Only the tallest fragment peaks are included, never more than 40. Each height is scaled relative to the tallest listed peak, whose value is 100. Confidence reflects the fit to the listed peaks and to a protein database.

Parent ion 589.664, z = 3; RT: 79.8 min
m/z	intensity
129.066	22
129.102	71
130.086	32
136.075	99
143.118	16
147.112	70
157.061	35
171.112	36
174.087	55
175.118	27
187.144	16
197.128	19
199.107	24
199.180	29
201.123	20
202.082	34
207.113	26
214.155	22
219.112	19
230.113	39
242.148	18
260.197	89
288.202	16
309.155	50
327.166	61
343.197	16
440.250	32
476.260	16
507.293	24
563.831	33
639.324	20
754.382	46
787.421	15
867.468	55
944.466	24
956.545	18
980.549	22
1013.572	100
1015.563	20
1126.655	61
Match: NSPTQIIGGTIRPGDLK
Posterior probability: 90%
Modified residues: none; Matched intensity: 52%; Residues whose order the peaks leave open: N1-S2, P3-I6, G9-D15
What each peak is: 129.102: y1-H2O, 130.086: y1-NH3, 147.112: y1, 174.087: a2, 202.082: b2, 260.197: y2, 309.155: internal PTQ-H2O, 327.166: internal PTQ, 343.197: internal TQI, 440.250: internal PTQI, 507.293: y10^2+, 563.831: y11^2+, 956.545: y9, 1013.572: y10, 1126.655: y11

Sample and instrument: Recorded for this sample: organism: human gut metagenome; material: feces. Protein cleavage by trypsin. Run on Q Exactive HF.